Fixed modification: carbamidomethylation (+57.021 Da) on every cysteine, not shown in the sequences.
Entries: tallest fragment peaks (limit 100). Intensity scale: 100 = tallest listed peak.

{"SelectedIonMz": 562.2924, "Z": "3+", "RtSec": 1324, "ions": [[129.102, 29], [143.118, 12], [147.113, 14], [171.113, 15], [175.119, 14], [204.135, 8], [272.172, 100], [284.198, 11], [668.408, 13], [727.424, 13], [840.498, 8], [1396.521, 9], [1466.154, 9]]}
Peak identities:
y2	272.172
y1	175.119
b6	668.408
internal-VIA	284.198
b8	840.498
Proposed sequence: LRDVIAATGQSEGDPR
Confidence: 90%
Monoisotopic mass: 1683.8540 Da
Matched intensity: 57%
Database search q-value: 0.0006
Precursor neutral mass: 1683.855 Da

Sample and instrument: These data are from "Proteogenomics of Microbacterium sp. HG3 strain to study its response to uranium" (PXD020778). Sample species: Microbacterium sp. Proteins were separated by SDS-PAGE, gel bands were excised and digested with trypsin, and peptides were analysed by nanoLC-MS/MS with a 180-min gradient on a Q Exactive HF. Sample conditions: strain: HG3. Enzyme used for proteolysis: trypsin. Acquisition was done on Q Exactive HF.